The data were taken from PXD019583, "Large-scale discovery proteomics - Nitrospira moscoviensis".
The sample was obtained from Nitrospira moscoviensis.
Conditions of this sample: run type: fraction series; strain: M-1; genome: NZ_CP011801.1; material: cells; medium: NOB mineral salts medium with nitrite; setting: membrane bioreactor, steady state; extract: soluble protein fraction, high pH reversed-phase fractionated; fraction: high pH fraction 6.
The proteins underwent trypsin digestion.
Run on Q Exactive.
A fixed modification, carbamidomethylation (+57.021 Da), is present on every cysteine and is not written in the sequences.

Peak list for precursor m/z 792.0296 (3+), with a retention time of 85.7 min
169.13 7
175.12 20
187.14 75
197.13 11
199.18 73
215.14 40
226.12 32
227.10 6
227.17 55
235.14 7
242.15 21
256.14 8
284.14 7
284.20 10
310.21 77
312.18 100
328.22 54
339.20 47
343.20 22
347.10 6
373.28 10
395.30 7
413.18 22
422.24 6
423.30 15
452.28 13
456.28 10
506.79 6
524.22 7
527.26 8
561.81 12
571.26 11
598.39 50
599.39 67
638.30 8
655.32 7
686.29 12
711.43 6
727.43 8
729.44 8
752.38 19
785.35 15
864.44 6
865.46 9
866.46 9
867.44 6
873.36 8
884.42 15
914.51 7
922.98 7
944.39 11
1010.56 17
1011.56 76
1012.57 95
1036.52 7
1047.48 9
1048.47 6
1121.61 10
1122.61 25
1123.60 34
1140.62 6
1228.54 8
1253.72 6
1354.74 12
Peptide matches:
- SPWGVACDALGNVYVVDSGN(deam)HR (0.98)
Modifications: deamidation on N20 | Calculated monoisotopic mass: 2373.0808 Da | Error: -5.8 ppm | Bonds covered: 11 of 21 | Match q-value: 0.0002
What each peak is:
169.13 7 ?
175.12 20 y1
187.14 75 ?
197.13 11 ?
199.18 73 ?
215.14 40 ?
226.12 32 ?
227.10 6 ?
227.17 55 ?
235.14 7 ?
242.15 21 ?
256.14 8 ?
284.14 7 ?
284.20 10 ?
310.21 77 ?
312.18 100 y2
328.22 54 ?
339.20 47 ?
343.20 22 ?
347.10 6 ?
373.28 10 ?
395.30 7 ?
413.18 22 ?
422.24 6 ?
423.30 15 ?
452.28 13 ?
456.28 10 ?
506.79 6 ?
524.22 7 ?
527.26 8 b5
561.81 12 ?
571.26 11 y5
598.39 50 ?
599.39 67 ?
638.30 8 ?
655.32 7 ?
686.29 12 y6
711.43 6 ?
727.43 8 ?
729.44 8 ?
752.38 19 ?
785.35 15 y7
864.44 6 ?
865.46 9 ?
866.46 9 ?
867.44 6 ?
873.36 8 b8
884.42 15 y8
914.51 7 ?
922.98 7 ?
944.39 11 b9
1010.56 17 ?
1011.56 76 ?
1012.57 95 ?
1036.52 7 ?
1047.48 9 y9
1048.47 6 ?
1121.61 10 ?
1122.61 25 ?
1123.60 34 ?
1140.62 6 ?
1228.54 8 b12
1253.72 6 ?
1354.74 12 ?